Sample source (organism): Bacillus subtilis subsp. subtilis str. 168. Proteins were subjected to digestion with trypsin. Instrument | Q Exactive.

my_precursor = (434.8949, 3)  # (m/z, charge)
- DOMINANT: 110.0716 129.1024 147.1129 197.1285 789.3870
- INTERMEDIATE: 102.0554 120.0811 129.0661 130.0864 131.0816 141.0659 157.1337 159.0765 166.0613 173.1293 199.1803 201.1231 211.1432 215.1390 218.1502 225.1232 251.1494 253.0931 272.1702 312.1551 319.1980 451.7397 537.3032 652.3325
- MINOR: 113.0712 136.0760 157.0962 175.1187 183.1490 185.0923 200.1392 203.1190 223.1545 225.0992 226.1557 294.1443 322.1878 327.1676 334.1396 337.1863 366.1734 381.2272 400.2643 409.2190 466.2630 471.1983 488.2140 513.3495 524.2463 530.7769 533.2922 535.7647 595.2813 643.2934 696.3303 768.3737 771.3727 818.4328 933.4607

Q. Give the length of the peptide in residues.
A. Number of residues: 12.

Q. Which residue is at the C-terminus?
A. Lysine, i.e. K.

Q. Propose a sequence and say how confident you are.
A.
* ELSALHDAFTAK [0.99]

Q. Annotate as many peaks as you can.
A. 102.0554 is a1, 110.0716 is Imm-H, 120.0811 is Imm-F, 129.1024 is y1-H2O, 130.0864 is y1-NH3, 131.0816 is int SA-CO, 141.0659 is int SA-H2O, 147.1129 is y1, 159.0765 is int SA, 200.1392 is y2-H2O, 201.1231 is y2-NH3, 215.1390 is a2, 218.1502 is y2, 223.1545 is int LH-CO, 225.0992 is int HD-CO, 225.1232 is b2-H2O, 251.1494 is int LH, 253.0931 is int HD, 312.1551 is b3-H2O, 319.1980 is y3, 322.1878 is int ALH, 334.1396 is int DAF, 409.2190 is int SALH, 451.7397 is y8++, 466.2630 is y4, 471.1983 is int HDAF, 530.7769 is y10++, 537.3032 is y5, 652.3325 is y6, 771.3727 is y7-H2O, 789.3870 is y7

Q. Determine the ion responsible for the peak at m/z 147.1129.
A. The m/z 147.1129 peak is y1, meaning the last residue (K), charge 1+.

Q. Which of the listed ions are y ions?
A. y1, y2, y3, y4, y5, y6, y7, y8 and y10.